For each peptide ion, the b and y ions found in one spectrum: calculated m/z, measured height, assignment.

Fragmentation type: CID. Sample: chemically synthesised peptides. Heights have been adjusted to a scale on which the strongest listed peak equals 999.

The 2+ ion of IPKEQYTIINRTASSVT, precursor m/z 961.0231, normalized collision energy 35
339.2391 (18) <b3>
393.1980 (2) <y4>
418.2170 (2) <y8++>
464.2351 (4) <y5>
468.2816 (27) <b4>
487.2713 (1) <b8++>
531.3011 (7) <y10++>
543.8134 (3) <b9++>
565.2828 (3) <y6>
596.3402 (32) <b5>
663.3566 (2) <y12++>
678.8853 (15) <b11++>
721.3839 (54) <y7>
727.3859 (25) <y13++>
729.4092 (33) <b12++>
759.4036 (66) <b6>
764.9277 (124) <b13++>
808.4437 (135) <b14++>
835.4268 (179) <y8>
851.9598 (167) <b15++>
855.9547 (302) <y15++>
860.4512 (73) <b7>
901.4940 (999) <b16++>
904.4811 (258) <y16++>
948.5109 (80) <y9>
973.5353 (57) <b8>
1061.5950 (75) <y10>
1086.6194 (78) <b9>
1162.6426 (111) <y11>
1200.6624 (41) <b10>
1325.7059 (75) <y12>
1356.7634 (27) <b11>
1453.7645 (47) <y13>
1457.8110 (14) <b12>
1528.8481 (14) <b13>
1582.8071 (60) <y14>
1615.8802 (4) <b14>
1702.9122 (1) <b15>
1710.9021 (17) <y15>
1807.9548 (1) <y16>

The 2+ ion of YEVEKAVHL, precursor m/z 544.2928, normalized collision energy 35
220.1368 (30) <y4++>
269.1608 (303) <y2>
284.1843 (11) <y5++>
293.1132 (957) <b2>
325.1632 (5) <b5++>
348.7056 (12) <y6++>
368.2292 (58) <y3>
392.1816 (164) <b3>
398.2398 (622) <y7++>
410.2160 (13) <b7++>
439.2664 (208) <y4>
462.7611 (206) <y8++>
478.7455 (999) <b8++>
521.2242 (234) <b4>
567.3613 (343) <y5>
649.3192 (41) <b5>
696.4039 (473) <y6>
720.3563 (79) <b6>
795.4723 (989) <y7>
819.4247 (312) <b7>
924.5149 (49) <y8>
956.4836 (37) <b8>

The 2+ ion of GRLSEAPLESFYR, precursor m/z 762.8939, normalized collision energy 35
214.1299 (19) <b2>
327.2139 (24) <b3>
338.1823 (28) <y2>
356.1928 (21) <b7++>
407.7083 (6) <y6++>
412.7349 (22) <b8++>
414.2459 (72) <b4>
456.2347 (31) <y7++>
477.2562 (29) <b9++>
485.2507 (67) <y3>
491.7533 (13) <y8++>
520.7722 (41) <b10++>
543.2885 (524) <b5>
556.2745 (18) <y9++>
572.2827 (891) <y4>
594.3064 (16) <b11++>
614.3256 (241) <b6>
656.3326 (18) <y11++>
675.8381 (32) <b12++>
701.3253 (85) <y5>
711.3784 (41) <b7>
734.3832 (86) <y12++>
814.4094 (39) <y6>
824.4625 (172) <b8>
911.4622 (911) <y7>
953.5051 (930) <b9>
982.4993 (999) <y8>
1040.5371 (134) <b10>
1111.5419 (157) <y9>
1187.6055 (255) <b11>
1198.5739 (323) <y10>
1311.6580 (398) <y11>
1350.6688 (271) <b12>

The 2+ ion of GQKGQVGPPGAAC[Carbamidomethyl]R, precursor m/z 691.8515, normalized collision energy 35
314.1823 (38) <b3>
328.1797 (5) <b7++>
335.1496 (24) <y2>
364.6790 (5) <y7++>
371.2037 (35) <b4>
393.1898 (9) <y8++>
406.1867 (37) <y3>
425.2325 (14) <b9++>
442.7240 (8) <y9++>
477.2238 (18) <y4>
489.2618 (12) <b11++>
499.2623 (103) <b5>
506.7533 (8) <y10++>
524.7803 (3) <b12++>
534.2453 (35) <y5>
535.2640 (24) <y11++>
598.3307 (332) <b6>
599.3115 (507) <y12++>
604.7957 (26) <b13++>
631.2980 (101) <y6>
655.3522 (220) <b7>
663.3408 (29) <y13++>
728.3508 (512) <y7>
752.4050 (19) <b8>
785.3723 (999) <y8>
849.4577 (9) <b9>
884.4407 (307) <y9>
906.4792 (21) <b10>
977.5163 (45) <b11>
1012.4993 (80) <y10>
1048.5535 (31) <b12>
1069.5208 (361) <y11>
1197.6157 (25) <y12>
1208.5841 (43) <b13>

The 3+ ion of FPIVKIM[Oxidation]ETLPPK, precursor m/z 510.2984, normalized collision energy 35
147.1128 (8) <y1>
171.1128 (3) <y3++>
244.1656 (20) <y2>
245.1284 (95) <b2>
278.1787 (3) <y5++>
293.1916 (1) <b5++>
341.2183 (89) <y3>
349.7336 (2) <b6++>
358.2125 (32) <b3>
416.2177 (14) <y7++>
423.2513 (15) <b7++>
454.3024 (27) <y4>
457.2809 (14) <b4>
536.8072 (92) <y9++>
538.2964 (20) <b9++>
555.3501 (18) <y5>
585.3759 (27) <b5>
586.3414 (329) <y10++>
594.8385 (32) <b10++>
642.8834 (999) <y11++>
643.3649 (999) <b11++>
684.3926 (20) <y6>
691.4098 (463) <y12++>
691.8912 (463) <b12++>
698.4600 (12) <b6>
831.4280 (18) <y7>
845.4954 (3) <b7>
944.5121 (41) <y8>
974.5380 (1) <b8>
1072.6071 (8) <y9>
1075.5856 (1) <b9>
1171.6755 (2) <y10>
1188.6697 (9) <b10>

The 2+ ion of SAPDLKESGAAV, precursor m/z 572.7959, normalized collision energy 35
189.1234 (8) <y2>
256.1292 (1) <b3>
260.1605 (1) <y3>
317.1819 (5) <y4>
331.1794 (1) <y7++>
371.1561 (3) <b4>
371.1925 (3) <b7++>
404.2140 (4) <y5>
443.2193 (1) <b9++>
445.2349 (1) <y9++>
478.7378 (12) <b10++>
484.2402 (38) <b5>
493.7613 (999) <y10++>
514.2563 (125) <b11++>
529.2798 (4) <y11++>
533.2566 (3) <y6>
612.3351 (5) <b6>
661.3515 (22) <y7>
741.3777 (6) <b7>
774.4356 (10) <y8>
828.4098 (17) <b8>
885.4312 (3) <b9>
889.4625 (6) <y9>
956.4683 (35) <b10>
986.5153 (32) <y10>
1027.5055 (7) <b11>

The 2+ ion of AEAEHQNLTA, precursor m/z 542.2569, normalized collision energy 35
191.1026 (154) <y2>
201.0870 (29) <b2>
269.6164 (1) <b5++>
272.1241 (9) <b3>
304.1867 (18) <y3>
342.1772 (1) <y6++>
390.6672 (3) <b7++>
401.1667 (10) <b4>
418.2296 (6) <y4>
442.2170 (23) <y8++>
447.2092 (126) <b8++>
497.7331 (999) <b9++>
506.7383 (21) <y9++>
538.2256 (2) <b5>
546.2882 (1) <y5>
666.2842 (14) <b6>
683.3471 (14) <y6>
780.3271 (54) <b7>
812.3897 (8) <y7>
883.4268 (48) <y8>
893.4112 (449) <b8>
994.4589 (7) <b9>
1012.4694 (1) <y9>

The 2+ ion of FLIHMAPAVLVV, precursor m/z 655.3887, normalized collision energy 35
217.1547 (20) <y2>
261.1598 (1) <b2>
330.2387 (31) <y3>
357.1938 (4) <b6++>
374.2438 (3) <b3>
405.7202 (1) <b7++>
429.3072 (6) <y4>
441.2387 (5) <b8++>
468.7704 (2) <y9++>
490.7729 (56) <b9++>
500.3443 (3) <y5>
525.3124 (4) <y10++>
547.3150 (879) <b10++>
596.8492 (999) <b11++>
597.3970 (683) <y6>
642.3432 (4) <b5>
668.4341 (3) <y7>
713.3803 (58) <b6>
810.4331 (1) <b7>
881.4702 (11) <b8>
936.5335 (3) <y9>
980.5386 (165) <b9>
1049.6176 (3) <y10>
1093.6227 (224) <b10>
1192.6910 (7) <b11>

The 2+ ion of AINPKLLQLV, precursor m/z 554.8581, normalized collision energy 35
185.1284 (56) <b2>
231.1703 (129) <y2>
299.1714 (106) <b3>
359.2289 (31) <y3>
396.2242 (2) <b4>
405.7760 (4) <y7++>
439.7766 (160) <b8++>
462.7975 (272) <y8++>
472.3130 (14) <y4>
496.3186 (999) <b9++>
519.3395 (4) <y9++>
524.3191 (6) <b5>
585.3970 (5) <y5>
637.4032 (18) <b6>
713.4920 (4) <y6>
750.4872 (72) <b7>
810.5447 (198) <y7>
878.5458 (386) <b8>
924.5877 (187) <y8>
991.6299 (44) <b9>

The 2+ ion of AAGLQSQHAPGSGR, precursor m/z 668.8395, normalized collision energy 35
200.1030 (20) <b3>
232.1404 (21) <y2>
313.1870 (59) <b4>
341.1750 (40) <y7++>
376.1939 (18) <y4>
397.2012 (20) <b8++>
405.2043 (12) <y8++>
432.7198 (12) <b9++>
441.2456 (27) <b5>
473.2467 (999) <y5>
528.2776 (15) <b6>
544.2838 (321) <y6>
569.2916 (22) <y11++>
597.8024 (151) <y12++>
633.3209 (58) <y13++>
681.3427 (265) <y7>
793.3951 (208) <b8>
809.4012 (83) <y8>
864.4323 (893) <b9>
896.4333 (354) <y9>
961.4850 (8) <b10>
1024.4918 (76) <y10>
1105.5385 (55) <b12>
1194.5974 (13) <y12>